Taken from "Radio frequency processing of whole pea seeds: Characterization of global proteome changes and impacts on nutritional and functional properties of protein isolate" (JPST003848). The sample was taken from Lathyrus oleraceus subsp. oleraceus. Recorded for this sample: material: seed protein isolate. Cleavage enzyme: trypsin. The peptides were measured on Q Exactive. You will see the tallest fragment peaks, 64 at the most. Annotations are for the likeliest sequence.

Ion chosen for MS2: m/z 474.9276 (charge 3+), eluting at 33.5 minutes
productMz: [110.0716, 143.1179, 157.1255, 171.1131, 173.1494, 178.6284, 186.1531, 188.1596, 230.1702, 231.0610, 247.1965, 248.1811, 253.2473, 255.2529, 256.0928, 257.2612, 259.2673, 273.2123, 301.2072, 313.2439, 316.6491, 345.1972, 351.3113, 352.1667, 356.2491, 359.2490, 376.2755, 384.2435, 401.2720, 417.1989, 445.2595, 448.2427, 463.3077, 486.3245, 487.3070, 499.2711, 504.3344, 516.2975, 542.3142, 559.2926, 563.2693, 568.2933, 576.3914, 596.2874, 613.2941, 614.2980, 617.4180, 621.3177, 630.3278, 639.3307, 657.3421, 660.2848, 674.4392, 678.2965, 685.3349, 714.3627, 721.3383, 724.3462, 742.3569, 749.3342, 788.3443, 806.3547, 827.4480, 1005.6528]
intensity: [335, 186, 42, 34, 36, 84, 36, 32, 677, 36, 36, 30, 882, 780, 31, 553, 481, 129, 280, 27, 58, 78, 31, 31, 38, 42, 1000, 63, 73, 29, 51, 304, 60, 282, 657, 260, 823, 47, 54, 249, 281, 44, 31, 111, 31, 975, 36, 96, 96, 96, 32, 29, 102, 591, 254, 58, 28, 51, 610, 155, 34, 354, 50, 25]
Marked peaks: {"376.2755": "y1 +K(tmt)", "504.3344": "y2 +Q", "617.4180": "y3 +L", "674.4392": "y4 +G", "301.2072": "b1 +(tmt)-A", "448.2427": "b2 +M(ox)", "563.2693": "b3 +D", "678.2965": "b4 +D", "749.3342": "b5 +A", "806.3547": "b6 +G", "359.2490": "y1-17", "486.3245": "y2-18", "487.3070": "y2-17", "384.2435": "b2-64", "499.2711": "b3-64", "614.2980": "b4-64", "660.2848": "b4-18", "685.3349": "b5-64", "742.3569": "b6-64", "788.3443": "b6-18", "273.2123": "a1", "721.3383": "a5", "230.1702": "tag ion"}
Top candidate: (tmt)-AM(ox)DDAGLQK(tmt) (99%)
Mods: a TMT 6/10/11-plex tag on the N-terminus, oxidation on M2 and a TMT 6/10/11-plex tag on K9
Calculated mass: 1421.7590 Da
Share of listed intensity explained: 61%
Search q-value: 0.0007
Stretches of unproven order: none